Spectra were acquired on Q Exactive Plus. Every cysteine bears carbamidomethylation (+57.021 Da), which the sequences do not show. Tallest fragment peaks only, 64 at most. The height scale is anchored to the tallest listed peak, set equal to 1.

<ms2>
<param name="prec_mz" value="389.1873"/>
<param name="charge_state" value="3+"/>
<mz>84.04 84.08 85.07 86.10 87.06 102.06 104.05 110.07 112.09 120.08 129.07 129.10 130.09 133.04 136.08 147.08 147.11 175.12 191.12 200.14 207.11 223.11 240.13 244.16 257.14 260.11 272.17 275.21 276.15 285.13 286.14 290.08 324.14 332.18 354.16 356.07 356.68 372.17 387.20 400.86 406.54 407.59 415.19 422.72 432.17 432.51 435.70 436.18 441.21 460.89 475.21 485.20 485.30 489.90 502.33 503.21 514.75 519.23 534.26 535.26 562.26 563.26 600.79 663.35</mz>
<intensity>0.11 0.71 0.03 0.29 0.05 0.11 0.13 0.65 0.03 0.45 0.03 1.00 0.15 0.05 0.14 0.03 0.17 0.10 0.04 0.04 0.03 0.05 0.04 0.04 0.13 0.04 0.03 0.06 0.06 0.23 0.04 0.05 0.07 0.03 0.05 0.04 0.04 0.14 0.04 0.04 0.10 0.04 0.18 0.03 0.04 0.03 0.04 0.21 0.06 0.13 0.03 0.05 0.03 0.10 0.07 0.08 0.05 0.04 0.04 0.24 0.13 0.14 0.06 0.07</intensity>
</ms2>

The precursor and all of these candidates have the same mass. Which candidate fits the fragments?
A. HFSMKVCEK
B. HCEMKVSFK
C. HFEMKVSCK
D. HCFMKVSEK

A, that is, HFSMKVCEK.

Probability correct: 99%
Fragment annotation: 147.11 -> y1 | 276.15 -> y2 | 436.18 -> y3 | 535.26 -> y4 | 663.35 -> y5 | 332.18 -> y5^2 | 441.21 -> y7^2 | 514.75 -> y8^2 | 285.13 -> b2 | 372.17 -> b3 | 503.21 -> b4 | 129.10 -> y1-H2O | 130.09 -> y1-NH3 | 354.16 -> b3-H2O | 485.20 -> b4-H2O | 356.68 -> b6-H2O^2 | 257.14 -> a2 | 475.21 -> a4 | 84.04 -> immonium E-H2O | 84.08 -> immonium K-NH3 | 102.06 -> immonium E | 104.05 -> immonium M | 110.07 -> immonium H | 120.08 -> immonium F | 133.04 -> immonium C(cam) | 286.14 -> b2+i